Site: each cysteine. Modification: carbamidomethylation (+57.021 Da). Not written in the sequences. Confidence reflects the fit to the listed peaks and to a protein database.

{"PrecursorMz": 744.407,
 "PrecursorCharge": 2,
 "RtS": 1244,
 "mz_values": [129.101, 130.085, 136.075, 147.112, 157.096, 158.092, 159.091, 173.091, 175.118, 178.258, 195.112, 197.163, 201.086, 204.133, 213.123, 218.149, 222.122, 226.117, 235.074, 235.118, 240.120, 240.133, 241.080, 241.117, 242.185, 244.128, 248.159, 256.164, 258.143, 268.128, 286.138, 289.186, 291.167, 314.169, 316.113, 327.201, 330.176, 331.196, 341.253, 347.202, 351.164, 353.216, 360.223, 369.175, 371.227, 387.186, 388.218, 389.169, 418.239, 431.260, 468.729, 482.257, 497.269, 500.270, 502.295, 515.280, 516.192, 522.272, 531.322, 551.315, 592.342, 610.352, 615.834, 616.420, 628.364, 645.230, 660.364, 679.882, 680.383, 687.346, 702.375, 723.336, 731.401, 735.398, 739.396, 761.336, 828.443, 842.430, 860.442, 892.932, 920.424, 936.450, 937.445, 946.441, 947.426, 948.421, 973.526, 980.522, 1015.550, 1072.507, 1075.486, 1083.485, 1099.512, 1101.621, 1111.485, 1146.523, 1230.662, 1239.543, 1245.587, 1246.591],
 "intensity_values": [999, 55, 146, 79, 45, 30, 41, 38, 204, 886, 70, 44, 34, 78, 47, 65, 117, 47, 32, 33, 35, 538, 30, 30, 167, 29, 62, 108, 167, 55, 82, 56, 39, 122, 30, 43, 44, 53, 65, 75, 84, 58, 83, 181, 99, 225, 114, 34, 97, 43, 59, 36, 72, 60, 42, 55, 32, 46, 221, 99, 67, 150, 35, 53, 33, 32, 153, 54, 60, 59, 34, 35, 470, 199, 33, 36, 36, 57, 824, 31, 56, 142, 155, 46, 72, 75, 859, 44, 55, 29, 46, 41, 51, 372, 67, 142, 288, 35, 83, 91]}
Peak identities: 158.092: y1-NH3, 173.091: int AT, 175.118: y1, 201.086: int EA, 226.117: int ATA-H2O, 240.133: b2-H2O, 241.117: b2-NH3, 242.185: int KL, 244.128: int ATA, 258.143: b2, 314.169: int LEA, 330.176: y3-NH3, 347.202: y3, 353.216: int EKL-H2O, 369.175: b3-H2O, 371.227: int EKL, 387.186: b3, 418.239: y4, 497.269: b4-H2O, 500.270: int EKLE, 515.280: b4, 531.322: y5, 551.315: y10^2, 610.352: b5-H2O, 615.834: y11^2, 628.364: b5, 660.364: y6, 679.882: y12^2, 680.383: y12^2 M+1, 731.401: y7, 735.398: precursor-H2O^2, 739.396: b6-H2O, 828.443: b7, 842.430: y8-H2O, 860.442: y8, 973.526: y9, 1101.621: y10, 1230.662: y11
Putative IDs:
1. EKEKLEAELATAR - 99%
Chemical formula: C63H110N18O23 | Matched intensity: 53% | Bond coverage: 11 of 12 | From protein: Angiomotin (AMOT, Q4VCS5) | Location: 550-562

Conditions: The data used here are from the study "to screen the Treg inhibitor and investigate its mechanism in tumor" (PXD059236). Organism: Homo sapiens. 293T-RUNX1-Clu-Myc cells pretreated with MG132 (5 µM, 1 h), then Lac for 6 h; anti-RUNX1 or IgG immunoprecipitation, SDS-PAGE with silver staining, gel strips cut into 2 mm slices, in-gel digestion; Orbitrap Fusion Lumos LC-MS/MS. The sample: strain: HEK293T expressing RUNX1-Clu-Myc; genotype: overexpression of RUNX1-Clu-Myc; treatment: MG132 then Lanatoside C; dose: MG132 5 µM; time: MG132 1 h, then Lanatoside C 6 h. Proteins were cut into peptides with trypsin. The measurements used Orbitrap Fusion Lumos as the mass spectrometer and HCD for fragmentation.